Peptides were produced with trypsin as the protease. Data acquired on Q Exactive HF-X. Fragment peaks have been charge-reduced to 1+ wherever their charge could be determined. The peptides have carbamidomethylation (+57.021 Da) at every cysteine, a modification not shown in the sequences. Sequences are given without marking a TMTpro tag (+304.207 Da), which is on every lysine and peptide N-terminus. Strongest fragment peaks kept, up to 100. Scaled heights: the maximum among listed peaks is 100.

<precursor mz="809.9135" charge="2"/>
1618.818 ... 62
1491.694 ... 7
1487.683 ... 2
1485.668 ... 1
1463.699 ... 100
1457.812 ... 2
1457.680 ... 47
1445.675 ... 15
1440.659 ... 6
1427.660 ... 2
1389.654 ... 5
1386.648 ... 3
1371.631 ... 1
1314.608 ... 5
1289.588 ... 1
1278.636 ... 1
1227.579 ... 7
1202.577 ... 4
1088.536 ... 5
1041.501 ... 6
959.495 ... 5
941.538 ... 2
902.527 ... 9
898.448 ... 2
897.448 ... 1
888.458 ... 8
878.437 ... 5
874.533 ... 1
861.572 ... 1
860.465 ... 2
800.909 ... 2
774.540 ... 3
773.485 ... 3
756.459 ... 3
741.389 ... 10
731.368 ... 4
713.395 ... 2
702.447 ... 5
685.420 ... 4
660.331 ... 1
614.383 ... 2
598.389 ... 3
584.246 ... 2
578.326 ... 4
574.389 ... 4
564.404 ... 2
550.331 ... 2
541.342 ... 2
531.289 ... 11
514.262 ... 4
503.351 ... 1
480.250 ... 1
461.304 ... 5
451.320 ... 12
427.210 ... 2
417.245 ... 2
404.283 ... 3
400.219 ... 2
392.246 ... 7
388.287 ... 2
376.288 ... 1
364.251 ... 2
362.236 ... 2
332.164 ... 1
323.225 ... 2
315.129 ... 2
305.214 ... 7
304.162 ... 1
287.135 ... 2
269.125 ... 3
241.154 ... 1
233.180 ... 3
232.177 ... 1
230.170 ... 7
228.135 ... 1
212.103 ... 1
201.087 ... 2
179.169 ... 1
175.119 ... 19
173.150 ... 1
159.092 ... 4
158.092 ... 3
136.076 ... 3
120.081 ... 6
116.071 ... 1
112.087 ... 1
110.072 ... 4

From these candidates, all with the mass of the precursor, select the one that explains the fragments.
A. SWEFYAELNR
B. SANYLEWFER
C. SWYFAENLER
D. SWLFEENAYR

Select C (SWYFAENLER). Matching b and y ions: 7 for A, 4 for B, 16 for C and 5 for D.

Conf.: 0.99
Assignments:
175.119 y1
304.162 y2
417.245 y3
531.289 y4
660.331 y5
731.368 y6
878.437 y7
1041.501 y8
1227.579 y9
392.246 b1
578.326 b2
741.389 b3
888.458 b4
959.495 b5
1088.536 b6
1202.577 b7
158.092 y1-NH3
287.135 y2-NH3
400.219 y3-NH3
514.262 y4-NH3
364.251 a1
550.331 a2
713.395 a3
860.465 a4
800.909 precursor-H2O²⁺
1618.818 precursor
315.129 int. AEN
112.087 imm(R-NH3)
120.081 imm(F)
136.076 imm(Y)
159.092 imm(W)
305.214 intact tag